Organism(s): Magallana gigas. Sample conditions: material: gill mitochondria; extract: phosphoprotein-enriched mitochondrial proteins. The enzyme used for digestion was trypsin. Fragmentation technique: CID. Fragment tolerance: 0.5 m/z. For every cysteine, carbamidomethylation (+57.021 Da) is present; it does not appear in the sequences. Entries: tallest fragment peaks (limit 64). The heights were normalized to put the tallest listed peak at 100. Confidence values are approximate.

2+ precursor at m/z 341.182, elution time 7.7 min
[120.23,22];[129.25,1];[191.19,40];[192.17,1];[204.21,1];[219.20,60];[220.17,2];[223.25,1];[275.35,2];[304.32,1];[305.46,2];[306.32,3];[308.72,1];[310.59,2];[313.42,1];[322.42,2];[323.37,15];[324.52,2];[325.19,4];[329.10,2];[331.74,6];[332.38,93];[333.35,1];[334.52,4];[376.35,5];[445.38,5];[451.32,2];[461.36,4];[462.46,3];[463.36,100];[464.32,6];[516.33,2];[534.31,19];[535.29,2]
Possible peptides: {"AFSTAGK": "very strong, 98%"}
Modifications: none | Calculated monoisotopic mass: 680.3493 Da | Protein match: Cell division protein kinase 9 (CGI_10019854, K1QZM7) | Location: 205-211 | Species: Magallana gigas | Observed mass: 680.349 Da
Ions assigned:
  463.36 y5
  332.38 p-H2O^2
  219.20 b2
  191.19 a2
  120.23 imm F
  464.32 y5 M+1
  376.35 y4
  445.38 y5-H2O
  306.32 b3
  275.35 y3